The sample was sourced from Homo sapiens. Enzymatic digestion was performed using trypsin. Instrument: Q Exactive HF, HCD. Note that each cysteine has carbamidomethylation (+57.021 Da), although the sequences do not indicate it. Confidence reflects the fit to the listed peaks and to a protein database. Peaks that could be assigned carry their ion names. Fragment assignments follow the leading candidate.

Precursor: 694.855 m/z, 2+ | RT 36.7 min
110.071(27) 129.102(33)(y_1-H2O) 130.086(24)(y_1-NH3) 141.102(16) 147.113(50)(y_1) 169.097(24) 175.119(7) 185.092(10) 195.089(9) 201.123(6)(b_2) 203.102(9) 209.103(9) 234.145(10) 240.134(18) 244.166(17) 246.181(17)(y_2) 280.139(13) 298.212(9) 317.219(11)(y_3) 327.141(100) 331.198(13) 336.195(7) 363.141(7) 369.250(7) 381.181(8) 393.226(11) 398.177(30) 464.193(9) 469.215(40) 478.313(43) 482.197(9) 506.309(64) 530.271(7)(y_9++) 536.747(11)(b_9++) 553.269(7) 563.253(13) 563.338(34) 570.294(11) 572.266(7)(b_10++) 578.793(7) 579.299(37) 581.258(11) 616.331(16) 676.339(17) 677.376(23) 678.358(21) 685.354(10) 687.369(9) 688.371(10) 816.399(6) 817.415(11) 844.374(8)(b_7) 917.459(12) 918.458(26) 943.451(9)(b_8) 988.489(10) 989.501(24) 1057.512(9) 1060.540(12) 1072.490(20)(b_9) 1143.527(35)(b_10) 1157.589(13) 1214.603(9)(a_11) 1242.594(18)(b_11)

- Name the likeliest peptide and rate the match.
  ISENRDEVEAVK
Posterior probability: 99%
Also possible: none found

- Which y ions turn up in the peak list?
  y1, y2, y3 and y9.

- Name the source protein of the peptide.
  Guanine deaminase (GDA, Q9Y2T3), residues 241 to 252.

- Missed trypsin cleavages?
  The sequence shows 1: after R5.

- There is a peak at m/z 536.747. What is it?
  m/z 536.747 is identified as b_9++, representing the first 9 residues (ISENRDEVE), charge 2+.